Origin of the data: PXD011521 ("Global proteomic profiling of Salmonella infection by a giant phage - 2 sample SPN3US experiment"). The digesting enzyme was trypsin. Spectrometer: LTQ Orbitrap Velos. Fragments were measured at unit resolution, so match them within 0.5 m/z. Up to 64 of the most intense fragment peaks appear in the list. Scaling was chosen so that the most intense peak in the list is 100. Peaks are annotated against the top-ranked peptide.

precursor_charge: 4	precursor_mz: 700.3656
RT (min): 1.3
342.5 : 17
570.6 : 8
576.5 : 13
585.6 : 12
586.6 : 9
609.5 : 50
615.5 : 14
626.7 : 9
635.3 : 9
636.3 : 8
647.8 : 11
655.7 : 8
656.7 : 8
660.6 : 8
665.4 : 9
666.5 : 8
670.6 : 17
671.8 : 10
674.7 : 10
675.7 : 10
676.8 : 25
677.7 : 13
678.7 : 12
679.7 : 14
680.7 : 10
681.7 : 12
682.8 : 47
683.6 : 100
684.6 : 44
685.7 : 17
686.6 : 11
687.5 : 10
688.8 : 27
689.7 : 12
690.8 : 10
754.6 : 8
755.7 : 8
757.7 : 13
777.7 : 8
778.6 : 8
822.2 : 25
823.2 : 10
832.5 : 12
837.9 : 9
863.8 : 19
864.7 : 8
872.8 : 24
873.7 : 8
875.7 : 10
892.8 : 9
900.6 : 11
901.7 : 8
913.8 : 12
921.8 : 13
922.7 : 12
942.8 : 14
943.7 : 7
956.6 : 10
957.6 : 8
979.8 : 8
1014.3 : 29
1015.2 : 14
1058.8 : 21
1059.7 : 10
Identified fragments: 683.6 is y6+, 754.6 is y7+ +A, 956.6 is y9+ +DS, 757.7 is b13++, 872.8 is b15++ +ET, 979.8 is b17++ +VD, 682.8 is b18+++ +S, 1058.8 is b19++ +A, 665.4 is y6-H2O+, 822.2 is b14++ or b7+, 684.6 is y6+ M+1
Proposed peptide: HAFQQLPELHAQLETVDSAPVQALR
Certainty: 90%
Modified residues: none
Theoretical neutral mass: 2797.4511 Da
Precursor error: -6.4 ppm
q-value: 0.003
Precursor neutral mass: 2797.433 Da